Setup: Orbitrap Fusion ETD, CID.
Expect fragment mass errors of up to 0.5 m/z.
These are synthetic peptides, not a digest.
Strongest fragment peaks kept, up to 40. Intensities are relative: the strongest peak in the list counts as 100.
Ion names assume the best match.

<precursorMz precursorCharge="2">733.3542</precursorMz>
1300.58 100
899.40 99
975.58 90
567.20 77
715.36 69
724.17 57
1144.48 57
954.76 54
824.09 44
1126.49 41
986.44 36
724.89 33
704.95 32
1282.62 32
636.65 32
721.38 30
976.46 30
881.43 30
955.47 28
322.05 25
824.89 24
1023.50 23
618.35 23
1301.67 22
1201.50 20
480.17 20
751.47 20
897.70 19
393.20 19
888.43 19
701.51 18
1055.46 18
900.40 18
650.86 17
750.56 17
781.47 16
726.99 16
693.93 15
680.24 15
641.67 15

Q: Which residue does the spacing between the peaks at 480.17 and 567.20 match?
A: The interval measures 87.03 and matches serine (S), residue mass 87.03.

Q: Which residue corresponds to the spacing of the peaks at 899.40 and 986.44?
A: The gap equals 87.04 and corresponds to serine (S), which has a residue mass of 87.03.

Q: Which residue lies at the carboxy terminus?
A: It is methionine (M).

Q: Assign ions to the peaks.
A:
* 1300.58 = b13
* 899.40 = b8
* 567.20 = y6
* 715.36 = b6
* 724.17 = prec-H2O^2
* 1144.48 = b11
* 1126.49 = b11-H2O
* 986.44 = b9
* 1282.62 = b13-H2O
* 881.43 = b8-H2O
* 322.05 = y3
* 618.35 = y12^2
* 1301.67 = b13 iso1
* 1201.50 = b12
* 480.17 = y5
* 751.47 = y8
* 393.20 = y4
* 888.43 = y9
* 1055.46 = b10-H2O
* 900.40 = b8 iso1
* 650.86 = b13^2
* 680.24 = y7

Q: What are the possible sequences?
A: ETSFIHAISSAGVM[Oxidation] - very high, 99%